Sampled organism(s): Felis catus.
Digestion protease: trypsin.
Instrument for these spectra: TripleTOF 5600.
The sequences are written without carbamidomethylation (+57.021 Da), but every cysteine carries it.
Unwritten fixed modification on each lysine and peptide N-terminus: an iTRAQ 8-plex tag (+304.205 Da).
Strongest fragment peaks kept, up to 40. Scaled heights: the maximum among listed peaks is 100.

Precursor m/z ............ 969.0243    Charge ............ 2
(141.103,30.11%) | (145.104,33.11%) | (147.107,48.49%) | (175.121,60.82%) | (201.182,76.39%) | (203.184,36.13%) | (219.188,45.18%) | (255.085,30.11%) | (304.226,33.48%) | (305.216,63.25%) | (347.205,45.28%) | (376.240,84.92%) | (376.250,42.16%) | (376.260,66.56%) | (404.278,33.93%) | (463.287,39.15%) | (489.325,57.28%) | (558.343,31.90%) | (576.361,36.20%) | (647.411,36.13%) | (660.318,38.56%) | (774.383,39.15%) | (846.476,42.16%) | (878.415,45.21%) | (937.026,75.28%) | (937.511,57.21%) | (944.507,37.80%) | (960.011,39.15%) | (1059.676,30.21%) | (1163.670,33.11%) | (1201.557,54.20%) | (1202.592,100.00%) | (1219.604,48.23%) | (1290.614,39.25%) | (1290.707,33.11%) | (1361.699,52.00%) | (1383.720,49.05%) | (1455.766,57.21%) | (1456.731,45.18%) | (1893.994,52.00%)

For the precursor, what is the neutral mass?
Evaluating 2 × (m/z − 1.00728) gives 1936.034 Da.

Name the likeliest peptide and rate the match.
ASLAAQFGLNPTDTAR
How sure: 99%

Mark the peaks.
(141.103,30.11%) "none" | (145.104,33.11%) "none" | (147.107,48.49%) "none" | (175.121,60.82%) "y1" | (201.182,76.39%) "none" | (203.184,36.13%) "none" | (219.188,45.18%) "none" | (255.085,30.11%) "none" | (304.226,33.48%) "none" | (305.216,63.25%) "cleaved tag" | (347.205,45.28%) "y3" | (376.240,84.92%) "none" | (376.250,42.16%) "b1" | (376.260,66.56%) "none" | (404.278,33.93%) "none" | (463.287,39.15%) "b2" | (489.325,57.28%) "none" | (558.343,31.90%) "none" | (576.361,36.20%) "b3" | (647.411,36.13%) "b4" | (660.318,38.56%) "none" | (774.383,39.15%) "y7" | (846.476,42.16%) "none" | (878.415,45.21%) "none" | (937.026,75.28%) "none" | (937.511,57.21%) "none" | (944.507,37.80%) "none" | (960.011,39.15%) "prec-H2O++" | (1059.676,30.21%) "none" | (1163.670,33.11%) "b9" | (1201.557,54.20%) "none" | (1202.592,100.00%) "y11-NH3" | (1219.604,48.23%) "y11" | (1290.614,39.25%) "none" | (1290.707,33.11%) "none" | (1361.699,52.00%) "y13" | (1383.720,49.05%) "none" | (1455.766,57.21%) "none" | (1456.731,45.18%) "y14-H2O" | (1893.994,52.00%) "none"

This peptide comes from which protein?
Iron hydrogenase small subunit domain-containing protein (CIAO3, A0ABI7WK47), residues 122 to 137.

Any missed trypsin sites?
No.

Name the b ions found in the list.
b1, b2, b3, b4 and b9.

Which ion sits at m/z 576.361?
Identity of m/z 576.361: b3 - the first 3 residues (ASL), charge 1+.